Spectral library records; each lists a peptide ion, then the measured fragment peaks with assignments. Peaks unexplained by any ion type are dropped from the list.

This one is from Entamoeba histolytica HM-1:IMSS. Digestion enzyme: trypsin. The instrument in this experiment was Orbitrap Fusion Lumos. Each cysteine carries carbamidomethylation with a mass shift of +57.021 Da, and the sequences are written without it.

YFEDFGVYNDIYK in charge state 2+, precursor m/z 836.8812
201.123	4	int DI-28
217.083	4	int ED-28
227.067	4	int ED-18
229.118	3	int DI
230.078	4	int ND
235.108	4	int DF-28
245.077	15	int ED
249.124	7	int FE-28
263.103	3	int DF
277.118	10	int FE
278.114	3	int YN
283.144	100	a2
304.165	3	int FGV
310.176	19	y2
311.139	32	b2
320.124	6	int DFG
343.162	5	int NDI
374.135	4	int FED-18
392.146	15	int FED
393.141	17	int YND
419.192	4	int DFGV
423.261	7	y3
440.182	5	b3
506.226	4	int YNDI
538.288	9	y4
555.207	8	b4
617.294	4	y10(2+)
652.330	11	y5
798.370	3	y6-17
815.393	30	y6
914.462	8	y7
1118.551	18	y9
1233.580	19	y10
1344.612	6	y11-18
1362.622	20	y11
1509.700	3	y12
Probability correct: 99%